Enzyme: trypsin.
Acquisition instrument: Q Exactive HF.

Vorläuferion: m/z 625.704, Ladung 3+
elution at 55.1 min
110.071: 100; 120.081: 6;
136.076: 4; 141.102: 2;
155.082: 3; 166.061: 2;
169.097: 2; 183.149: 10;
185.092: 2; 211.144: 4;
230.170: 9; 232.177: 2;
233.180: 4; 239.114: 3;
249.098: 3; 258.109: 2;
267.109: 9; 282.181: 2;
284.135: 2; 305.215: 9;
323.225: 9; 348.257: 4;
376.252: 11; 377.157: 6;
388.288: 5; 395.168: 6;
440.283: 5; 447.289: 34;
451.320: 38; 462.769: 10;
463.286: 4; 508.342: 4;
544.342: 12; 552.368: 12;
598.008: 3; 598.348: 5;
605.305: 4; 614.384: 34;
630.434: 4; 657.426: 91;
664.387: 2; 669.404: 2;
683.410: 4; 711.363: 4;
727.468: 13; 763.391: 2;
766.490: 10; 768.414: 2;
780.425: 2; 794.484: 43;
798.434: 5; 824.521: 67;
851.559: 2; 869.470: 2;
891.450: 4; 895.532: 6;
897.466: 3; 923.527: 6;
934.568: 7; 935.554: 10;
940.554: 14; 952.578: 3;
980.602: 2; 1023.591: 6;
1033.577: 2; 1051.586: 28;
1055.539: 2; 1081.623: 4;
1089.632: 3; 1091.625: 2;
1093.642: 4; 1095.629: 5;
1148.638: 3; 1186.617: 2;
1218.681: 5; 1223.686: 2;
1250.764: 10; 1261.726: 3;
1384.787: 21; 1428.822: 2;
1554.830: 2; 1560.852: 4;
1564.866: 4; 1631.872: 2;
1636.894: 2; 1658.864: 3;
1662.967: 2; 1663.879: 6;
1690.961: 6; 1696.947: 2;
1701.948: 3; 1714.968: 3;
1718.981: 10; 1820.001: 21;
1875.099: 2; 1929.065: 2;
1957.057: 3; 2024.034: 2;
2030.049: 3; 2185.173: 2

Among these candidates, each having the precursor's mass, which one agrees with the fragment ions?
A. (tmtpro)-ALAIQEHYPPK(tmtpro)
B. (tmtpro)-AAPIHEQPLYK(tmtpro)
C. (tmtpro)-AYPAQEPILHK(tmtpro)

Candidate B.

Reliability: near certain, 99%
Ions assigned:
110.071 → imm H
136.076 → imm Y
141.102 → internal AP-CO
169.097 → internal AP
183.149 → internal PI-CO
211.144 → internal PI
239.114 → internal HE-CO
249.098 → internal HE-H2O
258.109 → internal EQ
267.109 → internal HE
282.181 → internal API
305.215 → intact tag
348.257 → a1
376.252 → b1
377.157 → internal HEQ-H2O
395.168 → internal HEQ
447.289 → b2
451.320 → y1
544.342 → b3
605.305 → internal PIHEQ
614.384 → y2
657.426 → b4
727.468 → y3
766.490 → a5
794.484 → b5
824.521 → y4
895.532 → a6
923.527 → b6
935.554 → y5-NH3
952.578 → y5
1023.591 → a7
1033.577 → b7-H2O
1051.586 → b7
1081.623 → y6
1148.638 → b8
1218.681 → y7
1261.726 → b9
1428.822 → y9
1875.099 → prec